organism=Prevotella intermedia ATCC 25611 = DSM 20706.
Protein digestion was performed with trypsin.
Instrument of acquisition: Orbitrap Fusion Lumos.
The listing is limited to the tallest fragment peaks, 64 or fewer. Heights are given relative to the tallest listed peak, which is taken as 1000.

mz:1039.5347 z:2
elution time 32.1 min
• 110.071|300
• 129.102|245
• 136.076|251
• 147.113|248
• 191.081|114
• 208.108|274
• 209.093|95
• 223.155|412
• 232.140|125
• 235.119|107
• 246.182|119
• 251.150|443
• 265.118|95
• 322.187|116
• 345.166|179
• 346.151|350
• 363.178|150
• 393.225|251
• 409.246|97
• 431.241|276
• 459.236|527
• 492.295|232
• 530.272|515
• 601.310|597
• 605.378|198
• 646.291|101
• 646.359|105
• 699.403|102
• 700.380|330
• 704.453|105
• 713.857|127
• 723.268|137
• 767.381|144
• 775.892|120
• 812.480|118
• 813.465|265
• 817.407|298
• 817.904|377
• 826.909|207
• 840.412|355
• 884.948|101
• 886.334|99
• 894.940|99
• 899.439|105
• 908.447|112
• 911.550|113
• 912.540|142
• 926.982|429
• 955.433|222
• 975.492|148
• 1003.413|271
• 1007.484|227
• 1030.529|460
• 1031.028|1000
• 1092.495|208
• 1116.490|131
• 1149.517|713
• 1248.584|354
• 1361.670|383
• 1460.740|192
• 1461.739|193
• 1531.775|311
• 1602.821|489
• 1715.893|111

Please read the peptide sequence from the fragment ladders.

Converting the precursor at m/z 1039.5347 (2+) to neutral mass gives 2077.055 Da.

y ions in order from the C-terminus, measured from water plus a proton (19.018):
y1 147.113: +128.095 = K
y2 246.182: +99.069 = V
y3 409.246: +163.064 = Y
y(n) 840.412: +431.166 = residues not identified by this step
y(n) 955.433: +115.021 = D
y(n) 1092.495: +137.062 = H
y(n) 1149.517: +57.022 = G
y(n) 1248.584: +99.067 = V
y(n) 1361.670: +113.086 = L/I
y(n) 1460.740: +99.070 = V
y(n) 1531.775: +71.035 = A
y(n) 1602.821: +71.046 = A
y(n) 1715.893: +113.072 = L/I
What is left from the last y ion to MH+: 362.17 = residues not identified by this step

From these steps alone: <362.17>LAAVLVGHD<431.166>YVK. Any L could be I.

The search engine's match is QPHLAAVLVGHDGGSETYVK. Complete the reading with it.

Gap 362.17 -> QPH (362.170)
Gap 431.166 -> GGSET (431.165)
Total: 2077.059 Da calculated, 2077.055 Da from the precursor.

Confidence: 99%
Peaks accounted for:
147.113,y1
246.182,y2
409.246,y3
840.412,y8
955.433,y9
1092.495,y10
1149.517,y11
1248.584,y12
1361.670,y13
1460.740,y14
1531.775,y15
1602.821,y16
1715.893,y17
926.982,y18++
363.178,b3
129.102,y1-H2O
208.108,b2-H2O
209.093,b2-NH3
345.166,b3-H2O
346.151,b3-NH3
459.236,b4-NH3
530.272,b5-NH3
601.310,b6-NH3
700.380,b7-NH3
812.480,b8-H2O
813.465,b8-NH3
911.550,b9-H2O
912.540,b9-NH3
775.892,b16-H2O++
826.909,b17-NH3++
1030.529,precursor-H2O++
1031.028,precursor-NH3++
223.155,HL-CO internal
235.119,PH internal
251.150,HL internal
265.118,TY internal
322.187,HLA internal
393.225,HLAA internal
110.071,Imm-H
136.076,Imm-Y
1461.739,y14 isotope